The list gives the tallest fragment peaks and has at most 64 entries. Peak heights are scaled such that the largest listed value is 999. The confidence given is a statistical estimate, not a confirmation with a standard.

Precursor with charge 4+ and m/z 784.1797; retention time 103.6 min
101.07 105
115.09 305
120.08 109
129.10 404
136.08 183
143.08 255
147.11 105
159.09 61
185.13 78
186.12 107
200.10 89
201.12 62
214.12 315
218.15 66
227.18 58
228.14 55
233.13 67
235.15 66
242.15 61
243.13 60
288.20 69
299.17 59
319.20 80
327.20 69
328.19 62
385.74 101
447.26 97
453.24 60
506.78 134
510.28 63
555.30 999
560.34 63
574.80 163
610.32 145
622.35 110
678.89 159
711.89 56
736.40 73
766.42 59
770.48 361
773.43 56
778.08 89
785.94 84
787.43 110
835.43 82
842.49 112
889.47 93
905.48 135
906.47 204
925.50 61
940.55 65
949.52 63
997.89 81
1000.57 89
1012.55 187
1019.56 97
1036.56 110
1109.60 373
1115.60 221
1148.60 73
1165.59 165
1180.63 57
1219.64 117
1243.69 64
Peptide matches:
* [+43.0058]-VAIEHLDKISDSVLVDIKDTEPLIQTAK [99%]
Modified residues: carbamylation on the N-terminus; Molecular formula: C138H233N35O47; Monoisotopic mass: 3132.6918 Da; Precursor error: -0.7 ppm; Source protein: T-complex protein 1 subunit epsilon (CCT5, P48643); Protein's organism: Homo sapiens
Assignments: 101.07 (imm(Q)), 115.09 (a_1), 129.10 (y_1-H2O), 143.08 (b_1), 147.11 (y_1), 185.13 (int AI), 186.12 (a_2), 201.12 (y_2-NH3), 214.12 (b_2), 218.15 (y_2), 227.18 (int LI), 242.15 (int IQ), 243.13 (int IE), 319.20 (y_3), 327.20 (b_3), 328.19 (int LVD), 385.74 (y_7++), 447.26 (y_4), 560.34 (y_5), 622.35 (y_11++), 678.89 (y_12++), 736.40 (y_13++), 770.48 (y_7), 773.43 (b_14-H2O++), 785.94 (y_14++), 842.49 (y_15++), 889.47 (b_16++), 949.52 (b_8), 997.89 (y_27+++), 1000.57 (y_9), 1036.56 (y_19++), 1115.60 (y_10), 1243.69 (y_11)

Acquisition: The sample was obtained from Homo sapiens. Sample conditions: material: bladder tissue; method: LC-MS/MS, Q Exactive HF. The protease here was trypsin. Fragmentation technique: HCD.